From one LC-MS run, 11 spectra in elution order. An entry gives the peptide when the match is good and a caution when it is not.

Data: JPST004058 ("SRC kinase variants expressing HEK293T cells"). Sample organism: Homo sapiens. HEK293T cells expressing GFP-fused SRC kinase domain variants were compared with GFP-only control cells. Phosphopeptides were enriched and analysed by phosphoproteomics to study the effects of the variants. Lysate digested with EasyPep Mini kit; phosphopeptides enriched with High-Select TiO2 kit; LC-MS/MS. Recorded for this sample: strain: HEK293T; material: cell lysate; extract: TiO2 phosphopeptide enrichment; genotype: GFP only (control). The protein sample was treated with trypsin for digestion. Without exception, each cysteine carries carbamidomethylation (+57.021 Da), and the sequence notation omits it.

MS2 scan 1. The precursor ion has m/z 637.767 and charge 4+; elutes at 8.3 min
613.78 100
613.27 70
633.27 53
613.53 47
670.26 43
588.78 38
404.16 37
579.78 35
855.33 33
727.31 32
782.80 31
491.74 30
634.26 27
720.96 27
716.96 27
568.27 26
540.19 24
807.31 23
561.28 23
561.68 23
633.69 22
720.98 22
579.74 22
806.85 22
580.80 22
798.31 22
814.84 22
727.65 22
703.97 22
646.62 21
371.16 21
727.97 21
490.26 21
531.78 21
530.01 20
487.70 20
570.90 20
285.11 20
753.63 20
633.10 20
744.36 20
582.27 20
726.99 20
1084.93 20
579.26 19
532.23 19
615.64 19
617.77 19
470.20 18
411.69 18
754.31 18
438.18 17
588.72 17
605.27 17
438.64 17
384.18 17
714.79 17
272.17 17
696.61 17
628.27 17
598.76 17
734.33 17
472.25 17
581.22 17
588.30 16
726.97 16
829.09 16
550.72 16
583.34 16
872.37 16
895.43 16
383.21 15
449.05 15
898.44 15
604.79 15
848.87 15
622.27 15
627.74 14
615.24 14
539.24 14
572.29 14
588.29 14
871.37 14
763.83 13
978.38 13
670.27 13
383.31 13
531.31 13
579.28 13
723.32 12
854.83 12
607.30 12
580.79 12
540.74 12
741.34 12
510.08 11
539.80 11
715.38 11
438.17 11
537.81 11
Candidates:
- RSHSDASVGSHSSTESEHGSSS[Phospho]PR - 60%
- RSHSDASVGSHSSTESEHGSS[Phospho]SPR - 20%
- RSHSDASVGSHSSTESEHGS[Phospho]SSPR - 5%
Protein's organism: Homo sapiens
Matched peaks for the leading candidate:
272.17	y(2)
371.16	b(7)++
404.16	y(7)++
411.69	b(8)-H2O++
572.29	y(6)-H3PO4
604.79	b(12)++
613.27	precursor-H3PO4++++
613.53	precursor-H3PO4++++ iso1
613.78	precursor-H3PO4++++ iso2
633.27	precursor-H2O++++
670.26	y(6)
703.97	b(21)+++
723.32	b(7)-H2O
741.34	b(7)
782.80	y(14)++
806.85	b(16)++
807.31	y(7)
854.83	y(16)++
871.37	b(17)++

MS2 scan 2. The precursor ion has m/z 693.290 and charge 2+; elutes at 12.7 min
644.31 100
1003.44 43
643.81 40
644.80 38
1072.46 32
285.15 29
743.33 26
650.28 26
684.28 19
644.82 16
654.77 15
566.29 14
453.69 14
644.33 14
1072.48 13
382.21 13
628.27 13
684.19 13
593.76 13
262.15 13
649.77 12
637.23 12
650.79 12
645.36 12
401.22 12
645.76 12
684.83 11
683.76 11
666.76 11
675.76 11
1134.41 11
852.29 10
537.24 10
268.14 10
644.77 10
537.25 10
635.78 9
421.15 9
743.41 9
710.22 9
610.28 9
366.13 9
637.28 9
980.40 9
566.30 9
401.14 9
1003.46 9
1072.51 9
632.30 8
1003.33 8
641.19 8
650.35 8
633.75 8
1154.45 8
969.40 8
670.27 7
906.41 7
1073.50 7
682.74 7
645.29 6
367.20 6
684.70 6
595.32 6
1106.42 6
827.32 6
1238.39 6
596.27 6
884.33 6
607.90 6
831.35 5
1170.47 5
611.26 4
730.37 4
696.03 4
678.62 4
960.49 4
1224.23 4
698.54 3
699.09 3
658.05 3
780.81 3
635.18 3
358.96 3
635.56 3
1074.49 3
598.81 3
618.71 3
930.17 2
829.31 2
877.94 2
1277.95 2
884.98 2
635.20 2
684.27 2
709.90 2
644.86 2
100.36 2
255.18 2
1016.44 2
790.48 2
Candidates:
- SKS[Phospho]PYSGSSYSR - 90%
Protein's organism: Homo sapiens
Matched peaks:
262.15	y(2)
285.15	b(3)-H3PO4
382.21	b(4)-H3PO4
453.69	y(8)++
632.30	b(6)-H3PO4
644.31	precursor-H3PO4++
649.77	y(11)++
684.28	precursor-H2O++
743.33	y(7)
906.41	y(8)
1003.44	y(9)
1072.46	y(10)-H3PO4
1106.42	b(10)-H2O

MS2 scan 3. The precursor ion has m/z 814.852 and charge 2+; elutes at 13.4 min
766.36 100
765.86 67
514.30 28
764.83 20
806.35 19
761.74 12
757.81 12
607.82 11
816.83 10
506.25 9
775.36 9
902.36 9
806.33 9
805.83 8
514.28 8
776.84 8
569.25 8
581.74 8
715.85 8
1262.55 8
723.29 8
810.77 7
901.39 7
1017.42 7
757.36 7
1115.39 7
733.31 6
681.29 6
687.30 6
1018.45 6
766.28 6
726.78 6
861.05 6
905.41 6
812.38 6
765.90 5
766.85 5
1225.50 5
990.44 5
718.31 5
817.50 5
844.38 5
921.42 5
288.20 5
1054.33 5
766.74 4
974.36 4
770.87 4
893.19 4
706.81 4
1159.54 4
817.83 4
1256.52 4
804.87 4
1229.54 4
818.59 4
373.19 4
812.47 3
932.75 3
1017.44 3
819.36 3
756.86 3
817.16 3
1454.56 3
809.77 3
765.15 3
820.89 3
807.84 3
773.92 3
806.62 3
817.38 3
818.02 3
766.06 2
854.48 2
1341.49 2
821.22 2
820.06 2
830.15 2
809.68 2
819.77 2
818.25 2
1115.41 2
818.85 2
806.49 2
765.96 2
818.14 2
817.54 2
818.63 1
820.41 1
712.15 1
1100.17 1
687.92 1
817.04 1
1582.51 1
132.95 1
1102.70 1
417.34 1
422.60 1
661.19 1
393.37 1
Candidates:
- RTDANESSSS[Phospho]PEIR - 55%
- RTDANES[Phospho]SSSPEIR - 15%
- RTDANESS[Phospho]SSPEIR - 15%
- none of these - 15%
Protein's organism: Homo sapiens
Matched peaks for the leading candidate:
288.20	y(2)
514.30	y(4)
681.29	y(5)
687.30	b(6)
765.86	precursor-H3PO4++
805.83	precursor-H2O++
806.33	precursor-NH3++
1017.42	b(10)-H3PO4
1115.41	b(10)
1256.52	y(11)
1341.49	b(12)
1454.56	b(13)

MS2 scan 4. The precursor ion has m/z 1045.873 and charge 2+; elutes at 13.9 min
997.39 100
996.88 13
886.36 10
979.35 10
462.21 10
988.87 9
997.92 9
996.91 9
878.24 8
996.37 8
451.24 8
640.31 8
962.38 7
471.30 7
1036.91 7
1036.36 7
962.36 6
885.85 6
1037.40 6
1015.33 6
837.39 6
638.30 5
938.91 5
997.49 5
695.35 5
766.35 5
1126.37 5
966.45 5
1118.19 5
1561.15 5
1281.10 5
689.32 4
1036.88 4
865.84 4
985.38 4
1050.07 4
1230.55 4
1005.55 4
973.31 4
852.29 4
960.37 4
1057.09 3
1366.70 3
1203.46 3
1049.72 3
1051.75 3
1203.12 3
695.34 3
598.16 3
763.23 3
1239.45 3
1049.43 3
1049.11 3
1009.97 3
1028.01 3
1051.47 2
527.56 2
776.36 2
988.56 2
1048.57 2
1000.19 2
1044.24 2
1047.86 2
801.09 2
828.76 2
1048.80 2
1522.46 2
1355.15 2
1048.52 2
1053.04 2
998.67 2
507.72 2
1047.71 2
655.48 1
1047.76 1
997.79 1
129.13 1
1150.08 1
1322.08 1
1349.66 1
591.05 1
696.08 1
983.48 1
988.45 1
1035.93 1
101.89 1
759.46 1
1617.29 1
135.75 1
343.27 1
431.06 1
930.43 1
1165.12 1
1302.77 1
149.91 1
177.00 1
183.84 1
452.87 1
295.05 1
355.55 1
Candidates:
- S[Phospho]YESSEDCSEAAGS[Phospho]PARK - 80%
- SY[Phospho]ESSEDCSEAAGS[Phospho]PARK - 5%
Protein's organism: Homo sapiens
Matched peaks for the leading candidate:
471.30	y(4)
638.30	y(5)
763.23	b(6)
766.35	y(7)
837.39	y(8)
878.24	b(7)
962.38	y(17)++
966.45	y(9)
996.88	precursor-H3PO4++
1036.88	precursor-H2O++
1230.55	y(12)-H3PO4
1522.46	b(14)-H3PO4

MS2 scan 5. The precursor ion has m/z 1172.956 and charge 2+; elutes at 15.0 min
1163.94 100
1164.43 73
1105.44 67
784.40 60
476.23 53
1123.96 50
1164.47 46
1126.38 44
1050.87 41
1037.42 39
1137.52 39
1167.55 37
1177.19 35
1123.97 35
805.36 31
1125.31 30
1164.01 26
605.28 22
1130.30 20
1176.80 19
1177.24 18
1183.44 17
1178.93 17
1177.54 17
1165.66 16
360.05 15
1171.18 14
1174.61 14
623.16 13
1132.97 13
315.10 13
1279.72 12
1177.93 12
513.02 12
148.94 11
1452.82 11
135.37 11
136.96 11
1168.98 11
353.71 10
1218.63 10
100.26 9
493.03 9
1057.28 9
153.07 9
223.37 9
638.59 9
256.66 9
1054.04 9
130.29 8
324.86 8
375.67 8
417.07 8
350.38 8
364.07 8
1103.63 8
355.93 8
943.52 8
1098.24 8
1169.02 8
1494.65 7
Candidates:
- EREAANEAGDS[Phospho]SQDEAEDDVK - 40%
- EREAANEAGDSS[Phospho]QDEAEDDVK - 20%
- none of these - 40%
Matched peaks for the leading candidate:
476.23	y(4)
605.28	y(5)
805.36	y(7)
1123.97	precursor-H3PO4++
1163.94	precursor-H2O++
1164.43	precursor-NH3++

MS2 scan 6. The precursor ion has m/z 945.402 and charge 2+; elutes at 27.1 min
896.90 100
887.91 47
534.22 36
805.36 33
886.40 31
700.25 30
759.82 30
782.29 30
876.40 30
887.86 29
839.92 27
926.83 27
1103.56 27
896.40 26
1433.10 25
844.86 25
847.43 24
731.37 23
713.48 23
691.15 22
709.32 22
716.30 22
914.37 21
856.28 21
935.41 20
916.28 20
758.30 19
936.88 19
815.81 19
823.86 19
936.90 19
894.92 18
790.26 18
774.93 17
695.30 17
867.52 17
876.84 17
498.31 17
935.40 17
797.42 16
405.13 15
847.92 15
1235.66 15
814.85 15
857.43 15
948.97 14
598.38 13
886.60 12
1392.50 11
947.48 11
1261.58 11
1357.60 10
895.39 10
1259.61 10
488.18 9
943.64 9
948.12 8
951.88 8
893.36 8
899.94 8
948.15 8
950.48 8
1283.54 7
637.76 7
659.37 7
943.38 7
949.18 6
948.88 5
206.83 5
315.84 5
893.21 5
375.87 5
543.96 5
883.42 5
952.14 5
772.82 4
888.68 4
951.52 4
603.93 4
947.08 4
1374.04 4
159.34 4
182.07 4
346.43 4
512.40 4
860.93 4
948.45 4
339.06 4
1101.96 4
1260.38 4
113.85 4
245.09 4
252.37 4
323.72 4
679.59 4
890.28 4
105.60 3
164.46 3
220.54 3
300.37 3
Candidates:
- SDDSKS[Phospho]SS[Phospho]PELVTHLK - 35%
- SDDSKSS[Phospho]S[Phospho]PELVTHLK - 30%
- S[Phospho]DDSKSSS[Phospho]PELVTHLK - 10%
- SDDSKS[Phospho]S[Phospho]SPELVTHLK - 5%
- none of these - 20%
Protein's organism: Homo sapiens
Matched peaks for the leading candidate:
405.13	b(4)
498.31	y(4)
815.81	b(14)++
856.28	b(8)-H3PO4
893.36	y(15)-NH3++
896.40	precursor-H3PO4++
936.88	precursor-NH3++
1103.56	y(9)
1259.61	y(11)-H3PO4
1357.60	y(11)
1392.50	b(12)

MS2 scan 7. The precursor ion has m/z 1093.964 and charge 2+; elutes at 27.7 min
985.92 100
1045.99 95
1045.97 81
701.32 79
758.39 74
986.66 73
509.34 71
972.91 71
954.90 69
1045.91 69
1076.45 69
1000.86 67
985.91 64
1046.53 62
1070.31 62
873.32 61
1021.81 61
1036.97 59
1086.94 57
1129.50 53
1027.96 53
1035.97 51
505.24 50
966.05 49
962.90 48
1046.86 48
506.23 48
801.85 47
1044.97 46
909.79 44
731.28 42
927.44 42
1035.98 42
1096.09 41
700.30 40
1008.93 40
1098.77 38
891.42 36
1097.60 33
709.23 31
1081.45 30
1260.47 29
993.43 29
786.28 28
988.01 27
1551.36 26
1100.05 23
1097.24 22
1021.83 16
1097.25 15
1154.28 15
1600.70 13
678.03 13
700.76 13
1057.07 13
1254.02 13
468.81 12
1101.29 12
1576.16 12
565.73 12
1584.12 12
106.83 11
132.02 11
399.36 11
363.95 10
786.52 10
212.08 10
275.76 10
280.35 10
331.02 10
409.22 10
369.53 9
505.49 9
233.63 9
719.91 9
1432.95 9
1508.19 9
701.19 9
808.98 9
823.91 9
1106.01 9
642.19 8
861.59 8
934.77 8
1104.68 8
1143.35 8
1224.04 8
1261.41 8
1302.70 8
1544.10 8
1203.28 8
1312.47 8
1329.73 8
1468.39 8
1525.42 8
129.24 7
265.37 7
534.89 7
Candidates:
- SEPSGEINIDS[Phospho]SGETVGSGER - 60%
- SEPSGEINIDSS[Phospho]GETVGSGER - 30%
Protein's organism: Homo sapiens
Matched peaks for the leading candidate:
505.24	y(5)
700.30	b(7)
891.42	y(9)
927.44	b(9)
985.92	y(19)++
1044.97	precursor-H3PO4++
1260.47	y(12)
1600.70	y(15)

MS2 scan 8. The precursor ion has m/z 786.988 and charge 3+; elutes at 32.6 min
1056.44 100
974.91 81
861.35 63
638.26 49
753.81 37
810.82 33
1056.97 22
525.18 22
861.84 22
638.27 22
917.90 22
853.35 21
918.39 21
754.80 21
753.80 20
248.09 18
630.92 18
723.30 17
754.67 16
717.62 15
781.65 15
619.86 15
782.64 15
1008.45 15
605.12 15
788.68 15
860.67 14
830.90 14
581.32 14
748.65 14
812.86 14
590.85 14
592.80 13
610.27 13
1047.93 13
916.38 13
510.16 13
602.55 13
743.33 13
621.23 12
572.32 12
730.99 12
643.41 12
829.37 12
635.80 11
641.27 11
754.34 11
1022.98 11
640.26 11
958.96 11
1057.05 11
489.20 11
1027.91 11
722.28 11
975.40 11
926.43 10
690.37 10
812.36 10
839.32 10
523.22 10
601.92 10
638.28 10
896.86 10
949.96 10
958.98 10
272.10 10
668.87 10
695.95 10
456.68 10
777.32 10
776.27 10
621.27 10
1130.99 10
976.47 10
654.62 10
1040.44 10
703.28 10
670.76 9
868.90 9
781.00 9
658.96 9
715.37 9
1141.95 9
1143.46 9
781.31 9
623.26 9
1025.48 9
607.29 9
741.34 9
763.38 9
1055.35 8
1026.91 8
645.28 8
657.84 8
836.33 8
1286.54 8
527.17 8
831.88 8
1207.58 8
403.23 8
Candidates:
- SCYNLTNPSDSGRGS[Phospho]S[Phospho]LLDR - 25%
- SCYNLTNPS[Phospho]DS[Phospho]GRGSSLLDR - 15%
- SCYNLTNPS[Phospho]DSGRGS[Phospho]SLLDR - 10%
- SCYNLTNPSDS[Phospho]GRGS[Phospho]SLLDR - 10%
- none of these - 40%
Matched peaks for the leading candidate:
403.23	y(3)
523.22	y(8)-H2O++
525.18	b(4)
610.27	a(5)
621.23	b(5)-NH3
638.26	b(5)
722.28	b(6)-NH3
753.80	y(13)++
781.00	precursor-H2O+++
781.31	precursor-NH3+++
810.82	y(14)++
812.36	y(15)-H3PO4++
812.86	y(15)-H3PO4++ iso1
836.33	b(7)-NH3
853.35	b(7)
861.35	y(15)++
868.90	y(16)-H3PO4++
917.90	y(16)++
974.91	y(17)++
1026.91	b(18)-NH3++
1047.93	y(18)-NH3++
1056.44	y(18)++

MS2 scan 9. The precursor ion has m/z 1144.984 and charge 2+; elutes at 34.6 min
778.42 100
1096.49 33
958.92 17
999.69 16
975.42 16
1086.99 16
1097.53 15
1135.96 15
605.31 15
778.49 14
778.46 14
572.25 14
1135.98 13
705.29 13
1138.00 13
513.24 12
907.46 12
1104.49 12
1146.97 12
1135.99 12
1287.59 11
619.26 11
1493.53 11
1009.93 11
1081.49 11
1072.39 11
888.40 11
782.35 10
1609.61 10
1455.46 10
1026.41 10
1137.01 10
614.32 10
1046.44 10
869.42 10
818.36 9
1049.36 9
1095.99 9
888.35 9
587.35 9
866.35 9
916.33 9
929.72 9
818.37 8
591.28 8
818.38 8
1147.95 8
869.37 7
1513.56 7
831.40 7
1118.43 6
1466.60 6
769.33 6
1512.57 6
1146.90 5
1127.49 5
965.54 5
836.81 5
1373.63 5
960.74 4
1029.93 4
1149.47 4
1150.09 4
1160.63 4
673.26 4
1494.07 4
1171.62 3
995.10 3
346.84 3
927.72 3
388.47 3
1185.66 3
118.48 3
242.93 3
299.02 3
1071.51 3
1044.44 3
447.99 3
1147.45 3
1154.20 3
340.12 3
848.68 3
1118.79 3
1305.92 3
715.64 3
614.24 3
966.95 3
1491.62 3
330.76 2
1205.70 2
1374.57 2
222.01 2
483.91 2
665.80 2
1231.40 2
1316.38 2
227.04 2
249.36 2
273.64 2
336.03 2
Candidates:
- S[Phospho]WTSSSSLSDTYEPNYGTVK - 30%
- SWTSSSS[Phospho]LSDTYEPNYGTVK - 10%
- SWTSSS[Phospho]SLSDTYEPNYGTVK - 5%
- SWTSS[Phospho]SSLSDTYEPNYGTVK - 5%
- none of these - 50%
Matched peaks for the leading candidate:
705.29	b(7)-H3PO4
778.42	y(7)
818.37	b(8)-H3PO4
888.35	a(8)
907.46	y(8)
916.33	b(8)
1095.99	precursor-H3PO4++
1135.98	precursor-H2O++
1373.63	y(12)
1493.53	b(13)-H2O

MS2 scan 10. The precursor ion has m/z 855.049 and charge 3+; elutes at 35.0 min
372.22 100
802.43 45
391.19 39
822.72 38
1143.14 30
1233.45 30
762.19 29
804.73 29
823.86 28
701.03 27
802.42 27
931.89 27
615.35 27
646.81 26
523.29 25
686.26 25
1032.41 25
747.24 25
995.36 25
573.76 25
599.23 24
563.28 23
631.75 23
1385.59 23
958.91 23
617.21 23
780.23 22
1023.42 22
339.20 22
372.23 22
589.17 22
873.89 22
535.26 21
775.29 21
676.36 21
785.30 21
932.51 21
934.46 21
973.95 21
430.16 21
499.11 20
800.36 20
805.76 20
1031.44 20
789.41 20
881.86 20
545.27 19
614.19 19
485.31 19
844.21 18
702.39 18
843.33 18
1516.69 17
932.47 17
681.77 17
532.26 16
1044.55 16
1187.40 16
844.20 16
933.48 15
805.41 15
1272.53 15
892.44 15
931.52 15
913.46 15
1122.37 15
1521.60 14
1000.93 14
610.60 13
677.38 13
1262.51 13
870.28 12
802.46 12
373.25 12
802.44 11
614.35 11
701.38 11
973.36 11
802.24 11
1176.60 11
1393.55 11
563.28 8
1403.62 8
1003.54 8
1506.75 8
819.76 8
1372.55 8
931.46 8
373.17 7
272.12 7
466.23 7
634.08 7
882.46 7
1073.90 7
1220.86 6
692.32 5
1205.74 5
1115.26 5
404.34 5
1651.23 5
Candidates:
- TAVQYIESSDS[Phospho]EEIETSELPQK - 60%
- TAVQYIESS[Phospho]DSEEIETSELPQK - 30%
- TAVQYIES[Phospho]SDSEEIETSELPQK - 10%
Protein's organism: Homo sapiens
Matched peaks for the leading candidate:
372.22	y(3)
466.23	y(8)++
485.31	y(4)
545.27	b(5)-H2O
563.28	b(5)
614.35	y(5)
676.36	b(6)
701.38	y(6)
802.43	y(7)
805.41	b(7)
892.44	b(8)
913.46	y(8)-H2O
931.46	y(8)
1000.93	y(17)++
1044.55	y(9)
1372.55	b(12)-H2O

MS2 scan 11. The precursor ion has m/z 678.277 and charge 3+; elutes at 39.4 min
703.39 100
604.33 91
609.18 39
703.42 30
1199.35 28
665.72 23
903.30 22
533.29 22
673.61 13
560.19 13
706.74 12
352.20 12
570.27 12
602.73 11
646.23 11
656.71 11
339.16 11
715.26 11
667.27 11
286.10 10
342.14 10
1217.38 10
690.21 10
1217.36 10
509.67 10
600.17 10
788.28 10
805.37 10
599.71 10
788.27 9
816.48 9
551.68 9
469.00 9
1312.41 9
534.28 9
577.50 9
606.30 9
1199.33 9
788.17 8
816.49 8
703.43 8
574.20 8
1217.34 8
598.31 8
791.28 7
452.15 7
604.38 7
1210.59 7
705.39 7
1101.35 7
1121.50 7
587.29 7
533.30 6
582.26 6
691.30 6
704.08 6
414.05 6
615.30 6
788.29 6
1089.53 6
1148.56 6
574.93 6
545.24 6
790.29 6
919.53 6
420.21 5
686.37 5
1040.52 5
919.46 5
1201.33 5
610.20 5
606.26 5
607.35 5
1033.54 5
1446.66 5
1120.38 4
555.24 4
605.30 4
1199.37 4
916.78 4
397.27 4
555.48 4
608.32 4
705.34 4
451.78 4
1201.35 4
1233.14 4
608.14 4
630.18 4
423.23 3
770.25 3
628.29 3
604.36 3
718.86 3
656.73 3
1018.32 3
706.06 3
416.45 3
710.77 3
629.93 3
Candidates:
- HSNS[Phospho]NS[Phospho]VDDTIVALNMR - 45%
- HS[Phospho]NSNS[Phospho]VDDTIVALNMR - 40%
- HS[Phospho]NS[Phospho]NSVDDTIVALNMR - 10%
Protein's organism: Homo sapiens
Matched peaks for the leading candidate:
352.20	y(6)++
420.21	y(3)
452.15	b(8)-H3PO4++
509.67	b(9)-H3PO4++
533.29	y(4)
560.19	b(10)-H3PO4++
600.17	b(10)-H2O++
604.33	y(5)
609.18	b(10)++
665.72	b(11)++
686.37	y(6)-NH3
703.39	y(6)
706.74	b(12)-NH3++
715.26	b(12)++
788.28	b(7)-H3PO4
816.48	y(7)
903.30	b(8)-H3PO4
1018.32	b(9)-H3PO4
1199.33	b(10)-H2O
1217.36	b(10)
1312.41	b(11)-H2O